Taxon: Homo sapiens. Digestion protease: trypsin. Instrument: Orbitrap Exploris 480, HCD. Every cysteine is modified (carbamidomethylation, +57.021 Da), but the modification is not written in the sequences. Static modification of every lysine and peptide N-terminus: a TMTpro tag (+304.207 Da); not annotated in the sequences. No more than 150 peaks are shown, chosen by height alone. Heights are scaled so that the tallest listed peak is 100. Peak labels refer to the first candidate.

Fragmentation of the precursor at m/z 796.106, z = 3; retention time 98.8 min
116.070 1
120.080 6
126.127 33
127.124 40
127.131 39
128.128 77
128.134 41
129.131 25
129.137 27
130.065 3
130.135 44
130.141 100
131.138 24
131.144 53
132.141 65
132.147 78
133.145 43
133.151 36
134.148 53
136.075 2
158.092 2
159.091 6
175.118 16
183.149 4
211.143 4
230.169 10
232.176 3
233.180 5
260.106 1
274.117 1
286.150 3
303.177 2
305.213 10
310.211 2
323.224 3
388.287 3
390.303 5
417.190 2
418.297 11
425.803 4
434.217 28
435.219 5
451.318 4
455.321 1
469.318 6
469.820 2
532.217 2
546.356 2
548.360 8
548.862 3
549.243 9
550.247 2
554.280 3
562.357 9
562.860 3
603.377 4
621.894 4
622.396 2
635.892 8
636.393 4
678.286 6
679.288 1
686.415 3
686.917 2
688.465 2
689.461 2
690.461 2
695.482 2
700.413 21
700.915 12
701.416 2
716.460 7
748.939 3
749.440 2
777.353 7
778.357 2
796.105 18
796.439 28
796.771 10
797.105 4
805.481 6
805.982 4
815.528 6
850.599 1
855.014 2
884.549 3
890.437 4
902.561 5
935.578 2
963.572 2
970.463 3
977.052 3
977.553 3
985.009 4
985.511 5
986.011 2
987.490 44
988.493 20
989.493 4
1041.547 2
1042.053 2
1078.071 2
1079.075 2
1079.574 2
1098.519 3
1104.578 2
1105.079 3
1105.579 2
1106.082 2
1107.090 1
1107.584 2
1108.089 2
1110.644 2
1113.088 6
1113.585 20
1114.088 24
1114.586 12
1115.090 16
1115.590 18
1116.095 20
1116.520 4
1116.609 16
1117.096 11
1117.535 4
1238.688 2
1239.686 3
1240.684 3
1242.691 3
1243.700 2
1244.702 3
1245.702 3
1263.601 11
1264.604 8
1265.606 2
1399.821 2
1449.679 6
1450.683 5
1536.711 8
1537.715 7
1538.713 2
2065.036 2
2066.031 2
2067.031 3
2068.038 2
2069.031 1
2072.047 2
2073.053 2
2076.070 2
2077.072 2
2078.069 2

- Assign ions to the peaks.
  175.118: y1 +R
303.177: y2 +Q
434.217: y3 +M
549.243: y4 +D
678.286: y5 +E
777.353: y6 +V
890.437: y7 +L
987.490: y8 +P
1263.601: y10 +FE
1449.679: y11 +W
1536.711: y12 +S
985.009: y13++ +K
418.297: b1 +L
850.599: b2 +K
425.803: b2++
469.318: b3++ +S
562.357: b4++ +W
635.892: b5++ +F
1399.821: b6 +E
700.413: b6++
748.939: b7++ +P
805.481: b8++ +L
855.014: b9++ +V
977.052: b11++ +ED
158.092: y1-NH3
286.150: y2-NH3
417.190: y3-NH3
532.217: y4-NH3
970.463: y8-NH3
1098.519: y9-H2O
390.303: a1
796.105: p+++
183.149: internal PL-CO
211.143: internal PL
260.106: internal MQ
274.117: internal SW
310.211: internal PLV
554.280: internal PLVED
120.080: imm F
159.091: imm W
305.213: tag ion
126.127: reporter ion
127.124: reporter ion
127.131: reporter ion
128.128: reporter ion
128.134: reporter ion
129.131: reporter ion
129.137: reporter ion
130.135: reporter ion
130.141: reporter ion
131.138: reporter ion
131.144: reporter ion
132.141: reporter ion
132.147: reporter ion
133.145: reporter ion
133.151: reporter ion
134.148: reporter ion
435.219: y3 isotope
469.820: b3++ isotope
550.247: y4 isotope
562.860: b4++ isotope
636.393: b5++ isotope
679.288: y5 isotope
700.915: b6++ isotope
701.416: b6++ 2nd isotope
749.440: b7++ isotope
778.357: y6 isotope
796.439: p+++ isotope
796.771: p+++ 2nd isotope
797.105: p+++ 3rd isotope
805.982: b8++ isotope
977.553: b11++ isotope
985.511: y13++ isotope
986.011: y13++ 2nd isotope
988.493: y8 isotope
989.493: y8 2nd isotope
1264.604: y10 isotope
1265.606: y10 2nd isotope
1450.683: y11 isotope
1537.715: y12 isotope
1538.713: y12 2nd isotope

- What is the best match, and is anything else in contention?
  LKSWFEPLVEDMQR
Conf.: 0.99
Other contenders: -

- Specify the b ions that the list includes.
  b1, b2, b3, b4, b5, b6, b7, b8, b9 and b11.